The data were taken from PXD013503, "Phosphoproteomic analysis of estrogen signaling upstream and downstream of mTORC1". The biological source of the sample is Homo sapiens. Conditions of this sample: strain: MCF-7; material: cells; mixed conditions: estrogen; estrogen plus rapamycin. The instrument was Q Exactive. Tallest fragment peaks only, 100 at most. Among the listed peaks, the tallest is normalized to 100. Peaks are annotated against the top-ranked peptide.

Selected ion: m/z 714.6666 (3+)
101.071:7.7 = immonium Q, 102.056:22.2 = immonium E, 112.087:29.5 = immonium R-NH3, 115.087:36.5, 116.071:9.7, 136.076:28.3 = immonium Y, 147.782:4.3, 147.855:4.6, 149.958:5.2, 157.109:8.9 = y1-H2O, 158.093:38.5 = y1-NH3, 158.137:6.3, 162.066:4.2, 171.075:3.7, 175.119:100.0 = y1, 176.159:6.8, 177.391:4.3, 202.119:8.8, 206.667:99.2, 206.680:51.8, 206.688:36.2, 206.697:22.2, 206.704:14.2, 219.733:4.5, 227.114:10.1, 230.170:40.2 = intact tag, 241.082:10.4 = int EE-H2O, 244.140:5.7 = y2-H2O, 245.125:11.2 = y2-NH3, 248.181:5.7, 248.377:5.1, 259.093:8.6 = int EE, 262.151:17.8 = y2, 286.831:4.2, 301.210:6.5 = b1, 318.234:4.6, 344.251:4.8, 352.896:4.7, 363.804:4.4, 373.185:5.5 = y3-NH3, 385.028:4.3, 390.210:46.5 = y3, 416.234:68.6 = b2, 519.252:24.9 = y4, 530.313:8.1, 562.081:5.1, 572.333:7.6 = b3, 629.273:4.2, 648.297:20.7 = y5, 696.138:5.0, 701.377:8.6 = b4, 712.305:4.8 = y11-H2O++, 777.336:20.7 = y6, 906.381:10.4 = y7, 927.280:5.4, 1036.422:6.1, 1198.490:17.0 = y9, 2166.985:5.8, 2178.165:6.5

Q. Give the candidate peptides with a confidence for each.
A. (+229.16)-ADRESRYEEEEEQSR [very high]

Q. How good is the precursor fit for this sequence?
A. The error is -2.1 ppm, given a calculated m/z of 714.6681.